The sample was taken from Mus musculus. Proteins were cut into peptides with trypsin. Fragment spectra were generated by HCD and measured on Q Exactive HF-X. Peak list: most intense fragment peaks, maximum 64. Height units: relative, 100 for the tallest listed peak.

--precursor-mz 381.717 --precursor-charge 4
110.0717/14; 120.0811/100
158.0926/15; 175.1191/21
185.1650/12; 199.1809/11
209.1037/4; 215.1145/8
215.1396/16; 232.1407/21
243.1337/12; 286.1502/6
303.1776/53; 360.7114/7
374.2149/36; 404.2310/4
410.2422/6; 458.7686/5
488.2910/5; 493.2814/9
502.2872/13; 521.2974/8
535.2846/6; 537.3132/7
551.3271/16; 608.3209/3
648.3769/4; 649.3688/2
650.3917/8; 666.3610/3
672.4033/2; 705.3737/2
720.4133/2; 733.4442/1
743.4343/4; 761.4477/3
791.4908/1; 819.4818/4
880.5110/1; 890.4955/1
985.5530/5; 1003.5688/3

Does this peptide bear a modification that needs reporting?
None to report.

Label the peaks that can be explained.
120.0811 imm F, 303.1776 y3, 374.2149 y4, 175.1191 y1, 232.1407 y2, 215.1396 a2, 158.0926 y1-17, 110.0717 imm H, 502.2872 b9^2, 243.1337 b2, 493.2814 b9-18^2, 215.1145 y2-17, 360.7114 b6^2, 537.3132 y10^2, 286.1502 y3-17, 410.2422 b7^2, 458.7686 b8^2, 985.5530 b9-18, 819.4818 b7, 209.1037 internal-AH, 404.2310 y11^3, 1003.5688 b9, 608.3209 y6, 666.3610 b13-18^2, 720.4133 b6, 705.3737 y7, 791.4908 a7

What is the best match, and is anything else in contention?
LEAHIRVPSFAAGR
How sure: 0.99
Other contenders: none close

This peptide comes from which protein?
Insulin-like growth factor 2 mRNA-binding protein 3 (Igf2bp3, Q9CPN8), residues 488 to 501.

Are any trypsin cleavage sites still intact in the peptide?
n = 1; after R6.

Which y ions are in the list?
y1, y2, y3, y4, y6, y7, y10 and y11.

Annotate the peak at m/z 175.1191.
Assignment for m/z 175.1191: y1, i.e. the last residue (R), charge 1+.